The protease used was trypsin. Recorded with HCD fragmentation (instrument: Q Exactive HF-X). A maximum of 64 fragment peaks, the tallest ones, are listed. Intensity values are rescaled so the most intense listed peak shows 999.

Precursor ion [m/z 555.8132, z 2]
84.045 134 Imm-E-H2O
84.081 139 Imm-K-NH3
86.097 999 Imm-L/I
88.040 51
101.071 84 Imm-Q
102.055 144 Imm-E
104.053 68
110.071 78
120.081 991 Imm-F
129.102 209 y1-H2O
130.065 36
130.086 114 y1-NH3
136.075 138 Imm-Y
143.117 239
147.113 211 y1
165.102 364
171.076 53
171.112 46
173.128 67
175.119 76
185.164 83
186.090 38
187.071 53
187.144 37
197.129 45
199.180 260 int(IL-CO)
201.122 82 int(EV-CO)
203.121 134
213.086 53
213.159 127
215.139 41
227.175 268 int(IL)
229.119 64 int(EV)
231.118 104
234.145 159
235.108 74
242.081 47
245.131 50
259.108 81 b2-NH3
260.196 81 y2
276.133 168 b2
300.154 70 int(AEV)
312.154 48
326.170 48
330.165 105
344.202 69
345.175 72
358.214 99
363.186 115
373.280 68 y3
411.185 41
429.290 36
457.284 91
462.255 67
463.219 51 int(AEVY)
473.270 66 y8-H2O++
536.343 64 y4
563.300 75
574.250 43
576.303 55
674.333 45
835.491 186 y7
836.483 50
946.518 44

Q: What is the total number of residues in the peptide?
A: 9 amino acid residues.

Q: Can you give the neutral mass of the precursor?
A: 1109.612 Da, i.e. (m/z − 1.00728) × 2.

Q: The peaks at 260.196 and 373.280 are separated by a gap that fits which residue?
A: A residue mass of 113.084, that of leucine or isoleucine (L/I), matches the observed gap of 113.084.

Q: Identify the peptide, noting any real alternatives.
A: FQAEVYILK (prob. 99%)